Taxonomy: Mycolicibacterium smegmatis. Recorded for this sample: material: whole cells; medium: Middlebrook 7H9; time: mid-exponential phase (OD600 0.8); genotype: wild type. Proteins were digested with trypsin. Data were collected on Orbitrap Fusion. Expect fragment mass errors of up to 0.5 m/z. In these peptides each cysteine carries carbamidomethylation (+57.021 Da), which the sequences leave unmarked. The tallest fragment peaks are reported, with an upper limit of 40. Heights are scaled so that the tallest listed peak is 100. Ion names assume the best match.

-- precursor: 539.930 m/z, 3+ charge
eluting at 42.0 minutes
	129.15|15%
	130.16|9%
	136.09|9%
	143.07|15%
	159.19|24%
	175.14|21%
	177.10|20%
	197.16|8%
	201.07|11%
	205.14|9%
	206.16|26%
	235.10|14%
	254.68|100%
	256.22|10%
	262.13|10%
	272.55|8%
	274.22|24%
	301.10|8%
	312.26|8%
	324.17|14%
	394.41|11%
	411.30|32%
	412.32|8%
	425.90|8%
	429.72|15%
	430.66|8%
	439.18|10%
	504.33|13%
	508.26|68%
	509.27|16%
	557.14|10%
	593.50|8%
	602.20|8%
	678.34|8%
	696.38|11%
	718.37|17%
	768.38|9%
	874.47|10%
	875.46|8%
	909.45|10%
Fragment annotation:
ion	m/z
y1	175.14
y2	274.22
y3	411.30
y3^2	206.16
y4	508.26
y4^2	254.68
y5^2	312.26
y7^2	425.90
y10^2	602.20
b6	768.38
y2-H2O	256.22
y10-H2O^2	593.50
a2	201.07
imm(W)	159.19
y3+i	412.32
y4+i	509.27
Interpretation: IDWHTDLNDPHVR (confidence 99%)
PTMs: none | Elemental formula: C71H104N22O22 | Calculated monoisotopic mass: 1616.7696 Da | Intensity explained: 58% | Cleavages seen: 7 of 12 | Protein match: Sulfurtransferase (MSMEG_1809, A0QTE3) | Protein positions: 58-70 | Organism: Mycolicibacterium smegmatis | Observed mass: 1616.768 Da